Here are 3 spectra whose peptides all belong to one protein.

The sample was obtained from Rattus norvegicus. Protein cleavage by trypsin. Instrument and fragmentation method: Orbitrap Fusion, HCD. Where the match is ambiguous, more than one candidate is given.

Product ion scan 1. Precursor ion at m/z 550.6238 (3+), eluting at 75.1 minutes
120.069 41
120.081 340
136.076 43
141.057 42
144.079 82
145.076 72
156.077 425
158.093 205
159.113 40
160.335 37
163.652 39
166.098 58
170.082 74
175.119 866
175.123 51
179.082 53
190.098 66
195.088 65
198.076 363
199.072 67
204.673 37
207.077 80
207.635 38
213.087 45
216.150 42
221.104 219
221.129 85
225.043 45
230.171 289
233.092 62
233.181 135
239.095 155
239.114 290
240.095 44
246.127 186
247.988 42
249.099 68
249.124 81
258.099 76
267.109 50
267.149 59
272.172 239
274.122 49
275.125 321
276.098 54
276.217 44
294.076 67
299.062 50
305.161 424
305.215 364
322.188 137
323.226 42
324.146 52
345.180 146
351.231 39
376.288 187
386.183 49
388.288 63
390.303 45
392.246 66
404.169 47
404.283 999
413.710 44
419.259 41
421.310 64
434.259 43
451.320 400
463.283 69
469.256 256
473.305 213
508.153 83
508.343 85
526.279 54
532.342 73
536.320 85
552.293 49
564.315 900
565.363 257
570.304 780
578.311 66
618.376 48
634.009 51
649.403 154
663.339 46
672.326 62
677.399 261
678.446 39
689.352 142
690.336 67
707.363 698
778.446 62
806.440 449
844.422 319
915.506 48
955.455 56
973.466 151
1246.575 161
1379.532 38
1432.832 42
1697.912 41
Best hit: [+304.2071]-VC[+57.0215]IEHHTFFR [99%]
Peak identities: 120.08 [Imm-F]; 158.09 [y1-NH3]; 175.12 [y1]; 221.10 [int HT-H2O]; 221.13 [int TF-CO]; 239.11 [int HT]; 246.13 [int C[+57.0215]I-CO]; 249.10 [int EH-H2O]; 249.12 [int TF]; 267.11 [int EH]; 274.12 [int C[+57.0215]I]; 275.13 [int HH]; 305.16 [y2-NH3]; 305.22 [tag ion]; 322.19 [y2]; 345.18 [y5-H2O++]; 376.29 [a1]; 386.18 [int HTF]; 404.17 [int EHH]; 404.28 [b1]; 413.71 [y6-H2O++]; 469.26 [y3]; 536.32 [a2]; 552.29 [y4-H2O]; 564.32 [b2]; 570.30 [y4]; 649.40 [a3]; 677.40 [b3]; 689.35 [y5-H2O]; 690.34 [y5-NH3]; 707.36 [y5]; 778.45 [a4]; 806.44 [b4]; 844.42 [y6]; 955.46 [y7-H2O]; 973.47 [y7]; 1246.58 [y9]

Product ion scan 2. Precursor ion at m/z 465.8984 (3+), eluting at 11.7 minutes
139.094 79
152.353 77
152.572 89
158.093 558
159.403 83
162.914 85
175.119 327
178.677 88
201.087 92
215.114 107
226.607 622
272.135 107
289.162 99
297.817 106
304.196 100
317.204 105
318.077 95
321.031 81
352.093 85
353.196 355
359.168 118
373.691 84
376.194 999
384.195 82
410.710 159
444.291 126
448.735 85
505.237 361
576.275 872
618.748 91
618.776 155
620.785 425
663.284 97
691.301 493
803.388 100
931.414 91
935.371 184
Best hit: [+304.2071]-REDDAESGGR [99%]
Peak identities: 158.09 [y1-NH3]; 175.12 [y1]; 201.09 [int AE]; 215.11 [y2-NH3]; 272.14 [y3-NH3]; 289.16 [y3]; 353.20 [b3++]; 359.17 [y4-NH3]; 376.19 [y4]; 410.71 [b4++]; 505.24 [y5]; 576.28 [y6]; 691.30 [y7]; 803.39 [b4-NH3]; 935.37 [y9]

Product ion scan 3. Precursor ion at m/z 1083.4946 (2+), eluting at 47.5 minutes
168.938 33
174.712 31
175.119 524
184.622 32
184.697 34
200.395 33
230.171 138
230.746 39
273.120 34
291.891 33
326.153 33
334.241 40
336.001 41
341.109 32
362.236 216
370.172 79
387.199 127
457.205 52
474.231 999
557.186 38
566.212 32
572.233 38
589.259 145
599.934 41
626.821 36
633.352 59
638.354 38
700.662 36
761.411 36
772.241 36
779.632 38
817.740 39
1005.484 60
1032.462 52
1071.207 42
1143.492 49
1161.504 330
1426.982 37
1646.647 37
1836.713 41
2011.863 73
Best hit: [+304.2071]-GPSSQEDESGGIEDSPDR [99%]
Peak identities: 175.12 [y1]; 273.12 [y2-NH3]; 334.24 [a1]; 362.24 [b1]; 370.17 [y3-NH3]; 387.20 [y3]; 457.21 [y4-NH3]; 474.23 [y4]; 572.23 [y5-NH3]; 589.26 [y5]; 633.35 [b4]; 761.41 [b5]; 1005.48 [b7]; 1032.46 [y10]; 1143.49 [y11-H2O]; 1161.50 [y11]

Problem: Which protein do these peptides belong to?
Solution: Band 4.1-like protein 1 (Epb41l1, Q9WTP0).

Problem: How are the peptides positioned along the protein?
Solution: VCIEHHTFFR (366-375), REDDAESGGR (455-464), GPSSQEDESGGIEDSPDR (663-680).

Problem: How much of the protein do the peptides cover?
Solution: Coverage 4% (38/879 residues).